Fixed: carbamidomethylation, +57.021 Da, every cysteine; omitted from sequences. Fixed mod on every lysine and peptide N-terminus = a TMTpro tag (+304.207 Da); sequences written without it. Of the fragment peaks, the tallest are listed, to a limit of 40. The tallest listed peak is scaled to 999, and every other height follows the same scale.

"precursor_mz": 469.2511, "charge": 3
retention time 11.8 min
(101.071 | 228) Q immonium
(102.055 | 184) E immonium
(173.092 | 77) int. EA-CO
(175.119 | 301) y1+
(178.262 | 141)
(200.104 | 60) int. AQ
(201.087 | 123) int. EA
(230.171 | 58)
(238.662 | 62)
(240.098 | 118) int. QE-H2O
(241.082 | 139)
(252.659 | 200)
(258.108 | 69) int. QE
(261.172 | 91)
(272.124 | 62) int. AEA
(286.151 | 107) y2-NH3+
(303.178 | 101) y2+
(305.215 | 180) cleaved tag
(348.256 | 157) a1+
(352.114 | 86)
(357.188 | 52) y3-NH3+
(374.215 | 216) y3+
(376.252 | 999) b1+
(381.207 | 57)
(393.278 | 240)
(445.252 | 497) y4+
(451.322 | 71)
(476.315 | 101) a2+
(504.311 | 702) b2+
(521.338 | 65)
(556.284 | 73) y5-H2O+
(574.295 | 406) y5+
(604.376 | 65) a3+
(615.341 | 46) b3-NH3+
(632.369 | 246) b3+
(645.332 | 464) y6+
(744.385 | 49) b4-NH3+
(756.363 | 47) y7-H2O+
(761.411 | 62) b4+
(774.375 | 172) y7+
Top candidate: AQQEAEAAQR [0.99]
Modifications: only the fixed ones
Calculated mass: 1404.7282 Da
Precursor error: +2.3 ppm
Species: Mus musculus
Observed mass: 1404.731 Da
Residues whose order the peaks leave open: none

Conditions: The material is from Mus musculus. Digestion enzyme: trypsin. MS instrument: Orbitrap Fusion Lumos | fragmentation: HCD.